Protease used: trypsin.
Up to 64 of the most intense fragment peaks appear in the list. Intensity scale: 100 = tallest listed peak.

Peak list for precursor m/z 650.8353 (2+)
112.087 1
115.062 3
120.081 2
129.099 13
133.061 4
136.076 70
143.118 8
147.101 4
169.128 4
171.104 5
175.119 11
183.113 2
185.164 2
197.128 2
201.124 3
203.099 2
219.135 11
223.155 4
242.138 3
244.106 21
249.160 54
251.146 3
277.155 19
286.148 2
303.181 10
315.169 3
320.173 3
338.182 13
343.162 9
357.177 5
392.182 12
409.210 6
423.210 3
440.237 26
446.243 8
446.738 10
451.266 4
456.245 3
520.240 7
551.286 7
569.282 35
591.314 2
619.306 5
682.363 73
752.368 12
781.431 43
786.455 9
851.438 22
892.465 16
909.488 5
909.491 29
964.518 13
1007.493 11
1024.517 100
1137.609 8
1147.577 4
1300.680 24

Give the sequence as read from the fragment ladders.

The neutral mass is 1299.656 Da for the 2+ precursor at m/z 650.8353.

Series: y; read from: C-terminus; start: water plus a proton (19.018):
y1 175.119: +156.101 = R
y2 303.181: +128.062 = Q
y3 440.237: +137.056 = H
y4 569.282: +129.045 = E
y5 682.363: +113.081 = L/I
y6 781.431: +99.068 = V
y7 909.491: +128.060 = Q
y8 1024.517: +115.026 = D
y9 1137.609: +113.092 = L/I
Interval from the last y ion to the full peptide (MH+): 163.05 = Y

b series from the N-terminal end, starting value H+ (1.007):
b2 277.155: +276.148 = tentatively L/I + Y, order unknown
b3 392.182: +115.027 = D
b4 520.240: +128.058 = Q
b5 619.306: +99.066 = V

YLDQVLEHQR matches; calculated mass 1299.657 Da. The masses do not tell L from I, so that choice is not read from the ladders.

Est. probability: 0.99
Labelled peaks: 175.119 y1; 303.181 y2; 440.237 y3; 569.282 y4; 682.363 y5; 781.431 y6; 909.491 y7; 1024.517 y8; 1137.609 y9; 277.155 b2; 392.182 b3; 520.240 b4; 619.306 b5; 286.148 y2-NH3; 423.210 y3-NH3; 892.465 y7-NH3; 446.243 y7-H2O++; 446.738 y7-NH3++; 1007.493 y8-NH3; 249.160 a2; 591.314 a5; 343.162 int. DQV; 357.177 int. LDQ; 456.245 int. LDQV; 112.087 Imm-R-NH3; 136.076 Imm-Y